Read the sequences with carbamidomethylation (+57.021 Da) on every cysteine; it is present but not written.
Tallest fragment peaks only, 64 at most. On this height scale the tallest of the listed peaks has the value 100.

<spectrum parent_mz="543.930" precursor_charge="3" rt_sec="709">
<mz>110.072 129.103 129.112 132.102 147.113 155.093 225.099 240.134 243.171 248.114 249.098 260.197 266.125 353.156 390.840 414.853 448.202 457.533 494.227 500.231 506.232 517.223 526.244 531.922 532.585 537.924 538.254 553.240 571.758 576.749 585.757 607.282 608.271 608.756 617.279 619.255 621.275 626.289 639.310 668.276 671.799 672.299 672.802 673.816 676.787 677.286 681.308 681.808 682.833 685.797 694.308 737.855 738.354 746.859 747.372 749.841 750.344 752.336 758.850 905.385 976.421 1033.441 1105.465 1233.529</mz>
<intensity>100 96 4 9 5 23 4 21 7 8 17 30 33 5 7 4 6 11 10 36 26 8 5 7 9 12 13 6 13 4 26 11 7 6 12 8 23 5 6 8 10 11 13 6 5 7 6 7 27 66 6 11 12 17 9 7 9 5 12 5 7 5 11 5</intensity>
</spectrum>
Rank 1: HQSHEEREHAEKL
Estimated probability: 0.99
Next best: none
Modified residues: none
Chemical formula: C67H104N24O24
Bond coverage: 9 of 12
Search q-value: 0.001
Taxon: Homo sapiens
Neutral mass: 1628.768 Da
Ion assignments:
* 110.072 = imm(H)
* 685.797 = b11++
* 266.125 = b2
* 260.197 = y2
* 682.833 = y11++
* 585.757 = b9++
* 621.275 = b10++
* 249.098 = b2-NH3
* 746.859 = y12++
* 538.254 = p-NH3+++
* 537.924 = p-H2O+++
* 738.354 = y12-NH3++
* 737.855 = y12-H2O++
* 132.102 = y1
* 750.344 = b12++ 13C
* 517.223 = b8++
* 619.255 = b5
* 248.114 = b2-H2O
* 677.286 = b11-NH3++
* 749.841 = b12++
* 243.171 = y2-NH3
* 673.816 = y11-H2O++
* 639.310 = y10++
* 676.787 = b11-H2O++
* 353.156 = b3
* 1033.441 = b8
* 129.112 = imm(R)
* 225.099 = internal-SH
* 576.749 = b9-H2O++

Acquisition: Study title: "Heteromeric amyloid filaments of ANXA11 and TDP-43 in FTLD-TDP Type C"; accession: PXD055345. organism=Homo sapiens. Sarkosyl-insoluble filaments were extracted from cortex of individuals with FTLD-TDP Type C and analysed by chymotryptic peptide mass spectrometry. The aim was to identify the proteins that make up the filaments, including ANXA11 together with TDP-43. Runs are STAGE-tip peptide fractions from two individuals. The sample: material: prefrontal cortex, sarkosyl-insoluble filament extract; clinical group: FTLD-TDP type C; extract: sarkosyl-insoluble, chymotrypsin digest; fraction: 5. The protein sample was treated with chymotrypsin for digestion. Setup: Q Exactive Plus, HCD.